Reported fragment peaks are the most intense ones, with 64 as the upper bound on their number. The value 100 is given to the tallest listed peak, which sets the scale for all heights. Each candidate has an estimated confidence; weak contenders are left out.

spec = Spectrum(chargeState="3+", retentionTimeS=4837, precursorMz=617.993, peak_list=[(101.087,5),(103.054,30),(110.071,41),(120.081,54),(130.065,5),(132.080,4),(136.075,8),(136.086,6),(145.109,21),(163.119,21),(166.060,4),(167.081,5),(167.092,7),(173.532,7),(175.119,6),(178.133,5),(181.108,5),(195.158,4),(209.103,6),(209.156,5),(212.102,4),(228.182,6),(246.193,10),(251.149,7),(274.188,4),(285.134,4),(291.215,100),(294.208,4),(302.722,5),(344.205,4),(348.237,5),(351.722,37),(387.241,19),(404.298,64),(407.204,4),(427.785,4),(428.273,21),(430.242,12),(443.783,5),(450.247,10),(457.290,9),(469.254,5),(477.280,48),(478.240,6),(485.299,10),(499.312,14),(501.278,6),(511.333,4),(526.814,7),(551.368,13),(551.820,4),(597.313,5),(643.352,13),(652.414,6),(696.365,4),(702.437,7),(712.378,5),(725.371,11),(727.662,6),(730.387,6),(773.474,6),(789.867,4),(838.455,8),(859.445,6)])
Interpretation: [iTRAQ4plex]-AQLADSFHLQQFFR
Posterior probability: 99%
Modified residues: an iTRAQ 4-plex tag on the N-terminus | Elemental formula: C83[13C]3H126N23[15N]O22 | Monoisotopic mass: 1850.9550 Da | Bonds covered: 9 of 13 | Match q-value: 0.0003 | From protein: Spectrin alpha chain, non-erythrocytic 1 (SPTAN1, Q13813) | Protein positions: 567-580 | Organism: Homo sapiens
Assigned peaks: 175.119 [y1], 469.254 [y3], 597.313 [y4], 725.371 [y5], 838.455 [y6], 344.205 [b2], 457.290 [b3], 643.352 [b5], 730.387 [b6], 712.378 [b6-H2O], 859.445 [b7-H2O], 110.071 [immonium H], 120.081 [immonium F], 145.109 [cleaved tag]

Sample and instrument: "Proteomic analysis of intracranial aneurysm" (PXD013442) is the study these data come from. Organism of origin: Homo sapiens. Enzymatic digestion was performed using trypsin. Peptides were fragmented with HCD and the spectra were recorded on LTQ Orbitrap.